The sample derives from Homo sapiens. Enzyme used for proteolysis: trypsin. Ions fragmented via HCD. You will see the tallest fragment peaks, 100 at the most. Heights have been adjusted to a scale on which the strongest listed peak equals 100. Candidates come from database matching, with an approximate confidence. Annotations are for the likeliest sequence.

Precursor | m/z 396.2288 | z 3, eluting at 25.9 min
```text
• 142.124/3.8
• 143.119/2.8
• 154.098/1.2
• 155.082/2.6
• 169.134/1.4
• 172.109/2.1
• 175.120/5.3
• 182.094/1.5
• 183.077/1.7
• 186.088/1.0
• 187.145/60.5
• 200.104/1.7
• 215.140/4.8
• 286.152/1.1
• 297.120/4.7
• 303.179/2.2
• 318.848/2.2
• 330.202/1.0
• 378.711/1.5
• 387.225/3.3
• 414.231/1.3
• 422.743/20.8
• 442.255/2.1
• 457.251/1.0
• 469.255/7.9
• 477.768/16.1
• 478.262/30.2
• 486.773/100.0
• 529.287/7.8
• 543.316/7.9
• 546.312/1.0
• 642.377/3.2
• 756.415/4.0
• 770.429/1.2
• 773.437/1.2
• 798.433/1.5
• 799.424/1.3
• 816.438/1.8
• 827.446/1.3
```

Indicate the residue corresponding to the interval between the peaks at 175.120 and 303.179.
Observed difference: 128.059. Matching residue: glutamine (Q). Residue mass: 128.059.

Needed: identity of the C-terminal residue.
The residue is arginine (R).

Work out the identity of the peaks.
175.120: y1 +R, 303.179: y2 +Q, 546.312: y4 +SR, 330.202: y5++ +L, 773.437: y6 +N, 387.225: y6++, 422.743: y7++ +A, 486.773: y8++ +Q, 543.316: y9++ +I, 215.140: b2 +TI, 286.152: y2-NH3, 442.255: y3-NH3, 529.287: y4-NH3, 642.377: y5-NH3, 756.415: y6-NH3, 378.711: y6-NH3++, 827.446: y7-NH3, 477.768: y8-H2O++, 478.262: y8-NH3++, 187.145: a2, 172.109: int. QA-CO, 186.088: int. AN, 200.104: int. QA

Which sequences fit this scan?
TIQANLSRQR (99%)

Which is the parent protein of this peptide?
Peroxisomal sarcosine oxidase (PIPOX, Q9P0Z9), residues 105 to 114.

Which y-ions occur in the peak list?
y1, y2, y4, y5, y6, y7, y8 and y9.

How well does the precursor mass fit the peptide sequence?
By calculation the m/z is 396.2265, which means an error of +5.7 ppm.

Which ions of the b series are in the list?
b2.